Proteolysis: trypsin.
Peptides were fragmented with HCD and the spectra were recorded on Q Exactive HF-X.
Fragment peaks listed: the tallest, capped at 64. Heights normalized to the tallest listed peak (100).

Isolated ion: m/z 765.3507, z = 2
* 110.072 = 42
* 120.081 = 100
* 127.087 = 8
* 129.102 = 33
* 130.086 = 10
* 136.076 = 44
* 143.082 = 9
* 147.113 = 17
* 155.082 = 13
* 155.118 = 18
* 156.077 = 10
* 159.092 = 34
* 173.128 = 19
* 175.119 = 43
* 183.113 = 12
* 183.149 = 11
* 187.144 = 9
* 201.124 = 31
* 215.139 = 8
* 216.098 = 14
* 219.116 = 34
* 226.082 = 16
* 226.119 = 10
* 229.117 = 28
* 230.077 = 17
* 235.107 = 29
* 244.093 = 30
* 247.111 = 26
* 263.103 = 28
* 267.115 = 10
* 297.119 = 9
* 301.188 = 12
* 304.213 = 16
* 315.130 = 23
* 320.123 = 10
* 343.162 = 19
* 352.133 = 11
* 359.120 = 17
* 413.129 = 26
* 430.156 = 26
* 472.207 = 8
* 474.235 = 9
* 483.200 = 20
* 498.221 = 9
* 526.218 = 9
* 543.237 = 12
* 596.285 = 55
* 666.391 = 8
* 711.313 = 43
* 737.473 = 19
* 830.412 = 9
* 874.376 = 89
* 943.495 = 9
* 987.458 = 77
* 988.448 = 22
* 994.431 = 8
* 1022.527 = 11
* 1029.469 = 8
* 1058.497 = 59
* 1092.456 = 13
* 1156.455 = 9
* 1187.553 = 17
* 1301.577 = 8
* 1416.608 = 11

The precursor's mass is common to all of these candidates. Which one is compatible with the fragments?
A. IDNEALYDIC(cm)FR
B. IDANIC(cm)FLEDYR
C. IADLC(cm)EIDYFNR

Pick A, IDNEALYDIC(cm)FR.

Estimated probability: 0.99
Assignments: 120.081 immonium F | 136.076 immonium Y | 175.119 y1 | 201.124 a2 | 216.098 int. NE-CO | 226.082 int. NE-H2O | 229.117 b2 | 230.077 int. DN | 244.093 int. NE | 297.119 int. NEA-H2O | 315.130 int. NEA | 343.162 b3 | 359.120 int. DNE | 430.156 int. DNEA | 472.207 b4 | 483.200 y3 | 526.218 b5-NH3 | 543.237 b5 | 596.285 y4 | 711.313 y5 | 874.376 y6 | 987.458 y7 | 1058.497 y8 | 1187.553 y9 | 1301.577 y10 | 1416.608 y11